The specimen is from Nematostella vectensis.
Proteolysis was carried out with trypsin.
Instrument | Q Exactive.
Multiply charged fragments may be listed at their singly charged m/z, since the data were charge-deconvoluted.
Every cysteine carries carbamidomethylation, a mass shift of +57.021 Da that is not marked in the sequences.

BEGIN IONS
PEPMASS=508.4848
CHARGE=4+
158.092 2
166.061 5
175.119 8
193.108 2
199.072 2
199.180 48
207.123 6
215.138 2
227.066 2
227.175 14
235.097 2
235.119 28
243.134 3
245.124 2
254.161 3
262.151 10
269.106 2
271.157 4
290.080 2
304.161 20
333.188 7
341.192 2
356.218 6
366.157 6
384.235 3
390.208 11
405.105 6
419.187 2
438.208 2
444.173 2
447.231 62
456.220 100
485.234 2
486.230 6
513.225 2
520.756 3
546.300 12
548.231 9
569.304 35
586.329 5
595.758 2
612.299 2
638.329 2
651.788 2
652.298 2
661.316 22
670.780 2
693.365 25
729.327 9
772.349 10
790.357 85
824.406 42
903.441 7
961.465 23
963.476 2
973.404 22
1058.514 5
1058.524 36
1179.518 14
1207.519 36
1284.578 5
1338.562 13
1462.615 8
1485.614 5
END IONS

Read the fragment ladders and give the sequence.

Taking the precursor at m/z 508.4848 with its charge of 4+, we get a neutral mass of 2029.910 Da.

We read the y series from the C-terminus, starting from water plus a proton (19.018):
y1 175.119: +156.101 = R
y2 262.151: +87.032 = S
y3 333.188: +71.037 = A
y4 390.208: +57.020 = G
y5 447.231: +57.023 = G
y6 546.300: +99.069 = V
y7 693.365: +147.065 = F
y8 824.406: +131.041 = M
y9 961.465: +137.059 = H
y10 1058.524: +97.059 = P
y? 1462.615: +404.091 = residues not identified by this step
MH+ minus the last y ion: 568.30 = residues not identified by this step

b ladder, read from the N-terminal end, beginning with a proton (1.007):
b2 254.161: +253.154 = perhaps P + R (order unknown)
b3 341.192: +87.031 = S
b4 456.220: +115.028 = D
b5 569.304: +113.084 = L/I
b6 729.327: +160.023 = C(+57.02)
b8 973.404: +244.077 = perhaps D + E, or M(+15.99) + P (order unknown)
b10 1207.519: +234.115 = perhaps A + Y, or F + S, or H + P (order unknown)
b11 1338.562: +131.043 = M
b12 1485.614: +147.052 = F

Putting the steps together: (253.154 Da)SDLC(244.077 Da)PHMFVGGASR. This is not a full sequence. Leu and Ile weigh the same, so both are written L.

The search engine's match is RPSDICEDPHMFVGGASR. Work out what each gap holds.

RP accounts for the 253.154 gap (calc. 253.154).
ED accounts for the 244.077 gap (calc. 244.070).
Whole peptide: calculated 2029.910 Da, measured 2029.910.

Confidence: 0.99
Peak labels: y1-NH3 (158.09); y1 (175.12); PH-CO internal (207.12); PH internal (235.12); y2-NH3 (245.12); b2 (254.16); y2 (262.15); HM internal (269.11); CE internal (290.08); y3 (333.19); b3 (341.19); PHM internal (366.16); y4 (390.21); CED internal (405.11); b4-H2O (438.21); y5 (447.23); b4 (456.22); PHMF internal (513.23); y10-H2O++ (520.76); y6 (546.30); b5 (569.30); PHMFV internal (612.30); y7 (693.37); b6 (729.33); y8 (824.41); y9 (961.47); b8 (973.40); y10 (1058.52); a10 (1179.52); b10 (1207.52); y12-H2O (1284.58); b11 (1338.56); y13 (1462.62); b12 (1485.61)